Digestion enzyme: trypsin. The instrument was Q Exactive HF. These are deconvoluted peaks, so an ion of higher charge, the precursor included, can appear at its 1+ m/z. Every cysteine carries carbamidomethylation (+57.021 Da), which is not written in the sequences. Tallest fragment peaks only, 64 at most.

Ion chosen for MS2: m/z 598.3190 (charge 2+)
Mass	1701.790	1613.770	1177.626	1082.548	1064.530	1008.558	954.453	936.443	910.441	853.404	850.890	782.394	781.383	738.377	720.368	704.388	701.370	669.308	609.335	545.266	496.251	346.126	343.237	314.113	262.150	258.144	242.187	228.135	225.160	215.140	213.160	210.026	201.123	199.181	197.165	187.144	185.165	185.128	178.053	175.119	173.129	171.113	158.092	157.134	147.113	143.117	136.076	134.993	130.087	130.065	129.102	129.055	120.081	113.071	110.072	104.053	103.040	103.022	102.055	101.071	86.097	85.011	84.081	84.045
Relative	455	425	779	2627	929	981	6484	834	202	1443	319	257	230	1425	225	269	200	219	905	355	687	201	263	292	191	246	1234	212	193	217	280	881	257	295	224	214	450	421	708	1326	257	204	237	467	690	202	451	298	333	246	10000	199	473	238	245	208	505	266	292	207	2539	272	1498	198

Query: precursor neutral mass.
Result 1194.623 Da; calc: (m/z − 1.00728) × 2.

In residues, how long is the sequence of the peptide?
Residue count: 10.

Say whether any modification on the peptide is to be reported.
None.

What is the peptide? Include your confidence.
IKTDELSFSR
Probability: 99%

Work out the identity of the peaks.
84.045 Imm-E-18, 84.081 Imm-K-17, 86.097 Imm-L/I, 102.055 Imm-E, 120.081 Imm-F, 158.092 y1-17, 173.129 internal LS-28, 175.119 y1, 201.123 internal LS, 225.160 b2-17, 242.187 b2, 262.150 y2, 343.237 b3, 346.126 internal TDE, 496.251 y4, 609.335 y5, 720.368 y6-18, 738.377 y6, 853.404 y7, 936.443 y8-18, 954.453 y8, 1064.530 y9-18, 1082.548 y9

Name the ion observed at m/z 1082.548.
m/z 1082.548 represents y9, namely the last 9 residues (KTDELSFSR), charge 1+.

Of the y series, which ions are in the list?
y1, y2, y4, y5, y6, y7, y8 and y9.

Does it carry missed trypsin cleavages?
The sequence shows 1: after K2.